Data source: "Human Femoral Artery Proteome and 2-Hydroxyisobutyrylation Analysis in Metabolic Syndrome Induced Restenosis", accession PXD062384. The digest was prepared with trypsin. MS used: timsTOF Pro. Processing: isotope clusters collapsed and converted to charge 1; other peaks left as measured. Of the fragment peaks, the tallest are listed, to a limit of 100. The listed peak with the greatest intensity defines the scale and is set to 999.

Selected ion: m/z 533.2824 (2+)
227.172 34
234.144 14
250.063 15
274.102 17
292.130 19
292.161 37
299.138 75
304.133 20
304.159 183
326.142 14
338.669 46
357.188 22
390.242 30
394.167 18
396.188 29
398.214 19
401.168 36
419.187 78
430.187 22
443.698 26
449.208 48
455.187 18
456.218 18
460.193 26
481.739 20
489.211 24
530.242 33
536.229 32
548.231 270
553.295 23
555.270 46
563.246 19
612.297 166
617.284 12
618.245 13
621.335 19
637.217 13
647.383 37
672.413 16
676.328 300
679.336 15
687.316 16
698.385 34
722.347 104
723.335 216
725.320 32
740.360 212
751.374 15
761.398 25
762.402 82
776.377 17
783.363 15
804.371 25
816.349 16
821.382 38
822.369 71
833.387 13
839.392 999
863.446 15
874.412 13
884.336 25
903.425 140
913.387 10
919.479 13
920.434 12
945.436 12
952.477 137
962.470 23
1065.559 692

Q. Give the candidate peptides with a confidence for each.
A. IIYKEN[+0.9840]ER
ID confidence: 99%

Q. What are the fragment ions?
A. 227.17 (b2), 304.16 (y2), 338.67 (y5 2+), 390.24 (b3), 419.19 (y3), 548.23 (y4), 647.38 (b5), 676.33 (y5), 762.40 (b6), 821.38 (y6-H2O), 822.37 (y6-NH3), 839.39 (y6), 874.41 (b7-NH3), 952.48 (y7), 1065.56 (parent)

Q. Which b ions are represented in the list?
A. b2, b3, b5 and b6.

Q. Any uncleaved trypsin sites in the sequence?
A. The missed-cleavage count is 1, with no cut after K4.

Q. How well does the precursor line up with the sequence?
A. Theoretical m/z 533.2824; mass error 0.0 ppm.